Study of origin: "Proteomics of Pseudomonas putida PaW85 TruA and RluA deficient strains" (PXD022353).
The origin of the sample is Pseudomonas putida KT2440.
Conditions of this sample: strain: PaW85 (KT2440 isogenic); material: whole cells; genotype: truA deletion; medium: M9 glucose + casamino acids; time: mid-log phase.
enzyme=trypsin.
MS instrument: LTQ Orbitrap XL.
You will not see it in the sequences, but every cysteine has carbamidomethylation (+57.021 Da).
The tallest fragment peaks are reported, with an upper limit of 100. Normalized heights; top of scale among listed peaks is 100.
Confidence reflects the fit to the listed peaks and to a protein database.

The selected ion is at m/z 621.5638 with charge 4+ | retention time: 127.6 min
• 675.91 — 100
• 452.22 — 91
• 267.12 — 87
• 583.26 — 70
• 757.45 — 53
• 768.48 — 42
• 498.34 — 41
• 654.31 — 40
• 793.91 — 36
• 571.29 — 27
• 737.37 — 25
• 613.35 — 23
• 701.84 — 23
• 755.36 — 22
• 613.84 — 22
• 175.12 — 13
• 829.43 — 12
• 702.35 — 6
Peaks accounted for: y1 at 175.12; y4 at 452.22; y5 at 583.26; y6 at 654.31; y7 at 755.36; b16++ at 793.91; b17++ at 829.43; b13-NH3++ at 613.84
Proposed peptide: ALPAKVPAEHAASLDDAATAMGGYR (very likely)
Mods: none
Elemental formula: C107H171N31O35S
Calculated monoisotopic mass: 2482.2275 Da
Mass error: -0.5 ppm
Bonds covered: 7 of 24
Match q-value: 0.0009
Species: Pseudomonas putida
Neutral mass: 2482.226 Da